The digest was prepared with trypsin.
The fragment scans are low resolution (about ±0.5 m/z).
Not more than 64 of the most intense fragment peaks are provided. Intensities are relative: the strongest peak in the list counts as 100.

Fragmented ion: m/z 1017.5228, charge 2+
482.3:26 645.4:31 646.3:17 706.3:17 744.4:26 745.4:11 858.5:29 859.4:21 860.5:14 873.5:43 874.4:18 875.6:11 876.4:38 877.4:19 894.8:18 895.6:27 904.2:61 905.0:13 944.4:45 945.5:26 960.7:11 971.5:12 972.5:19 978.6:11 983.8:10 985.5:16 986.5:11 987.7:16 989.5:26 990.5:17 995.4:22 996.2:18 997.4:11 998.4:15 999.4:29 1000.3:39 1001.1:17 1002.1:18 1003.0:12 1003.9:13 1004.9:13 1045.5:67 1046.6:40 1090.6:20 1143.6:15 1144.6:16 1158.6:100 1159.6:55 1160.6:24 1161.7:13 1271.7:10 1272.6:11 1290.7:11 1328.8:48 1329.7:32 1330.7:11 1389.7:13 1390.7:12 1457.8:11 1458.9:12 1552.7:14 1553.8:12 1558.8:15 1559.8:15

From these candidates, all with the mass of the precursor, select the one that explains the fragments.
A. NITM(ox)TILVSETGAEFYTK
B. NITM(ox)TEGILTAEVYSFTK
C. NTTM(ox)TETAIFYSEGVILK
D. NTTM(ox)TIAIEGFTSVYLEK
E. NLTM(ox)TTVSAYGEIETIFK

B
A count of matched b and y ions gives 6 for A, 21 for B, 3 for C, 3 for D and 4 for E.

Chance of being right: 90%
Peak labels: 482.3 y4 | 645.4 y5 | 744.4 y6 | 873.5 y7 | 944.4 y8 | 1045.5 y9 | 1158.6 y10 | 1271.7 y11 | 1328.8 y12 | 1457.8 y13 | 1558.8 y14 | 904.2 y16(2+) | 960.7 y17(2+) | 706.3 b6 | 876.4 b8 | 989.5 b9 | 1090.6 b10 | 1290.7 b12 | 1389.7 b13 | 1552.7 b14 | 971.5 b9-H2O | 972.5 b9-NH3 | 1143.6 b11-H2O | 1144.6 b11-NH3 | 1272.6 b12-H2O | 646.3 y5 M+1 | 745.4 y6 M+1 | 874.4 y7 M+1 | 877.4 b8 M+1 | 945.5 y8 M+1 | 990.5 b9 M+1 | 1046.6 y9 M+1 | 1159.6 y10 M+1 | 1329.7 y12 M+1 | 1390.7 b13 M+1 | 1458.9 y13 M+1 | 1553.8 b14 M+1 | 1559.8 y14 M+1